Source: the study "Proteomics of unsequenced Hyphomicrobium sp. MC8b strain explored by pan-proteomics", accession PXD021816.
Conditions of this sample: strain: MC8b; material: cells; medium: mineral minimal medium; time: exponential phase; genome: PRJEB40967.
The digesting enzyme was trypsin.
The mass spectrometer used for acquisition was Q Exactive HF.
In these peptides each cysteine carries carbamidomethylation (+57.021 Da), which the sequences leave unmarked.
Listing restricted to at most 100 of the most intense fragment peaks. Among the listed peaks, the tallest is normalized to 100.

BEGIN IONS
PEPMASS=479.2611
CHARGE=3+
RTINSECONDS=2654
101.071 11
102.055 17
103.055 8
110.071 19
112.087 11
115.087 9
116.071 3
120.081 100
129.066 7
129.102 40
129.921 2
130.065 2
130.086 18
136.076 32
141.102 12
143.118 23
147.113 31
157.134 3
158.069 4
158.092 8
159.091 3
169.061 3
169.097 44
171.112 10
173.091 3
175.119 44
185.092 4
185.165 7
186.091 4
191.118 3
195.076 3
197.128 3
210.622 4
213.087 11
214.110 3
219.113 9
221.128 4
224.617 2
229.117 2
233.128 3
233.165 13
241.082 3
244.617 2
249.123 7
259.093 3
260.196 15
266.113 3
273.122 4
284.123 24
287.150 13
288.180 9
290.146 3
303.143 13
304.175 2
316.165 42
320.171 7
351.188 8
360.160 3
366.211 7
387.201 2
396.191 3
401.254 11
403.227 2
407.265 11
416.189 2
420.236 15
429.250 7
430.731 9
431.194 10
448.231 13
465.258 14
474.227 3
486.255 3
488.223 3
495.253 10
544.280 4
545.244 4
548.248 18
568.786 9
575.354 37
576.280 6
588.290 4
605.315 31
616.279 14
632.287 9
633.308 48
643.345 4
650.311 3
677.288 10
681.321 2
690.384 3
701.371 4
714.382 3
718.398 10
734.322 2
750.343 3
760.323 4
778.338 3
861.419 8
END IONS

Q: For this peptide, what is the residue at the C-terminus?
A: Lysine, K.

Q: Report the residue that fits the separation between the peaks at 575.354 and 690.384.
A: Observed 115.030, residue mass 115.027, matched to aspartate (D).

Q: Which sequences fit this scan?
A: YRGAQGLDPAFIK
ID confidence: confident

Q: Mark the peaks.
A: 120.081 Imm-F; 633.308 b(6); 316.165 PAF internal; 129.102 y(1)-H2O; 575.354 y(5); 136.076 Imm-Y; 147.113 y(1); 605.315 a(6); 284.123 DPA internal; 130.086 y(1)-NH3; 260.196 y(2); 420.236 a(4); 616.279 b(6)-NH3; 448.231 b(4); 303.143 b(2)-NH3; 407.265 y(3); 101.071 Imm-Q; 112.087 Imm-R-NH3; 431.194 DPAF internal; 288.180 y(5)++; 861.419 b(8); 320.171 b(2); 429.250 PAFI internal; 690.384 y(6); 224.617 b(4)++

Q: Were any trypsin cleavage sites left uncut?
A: The number of missed sites is 1: after R2.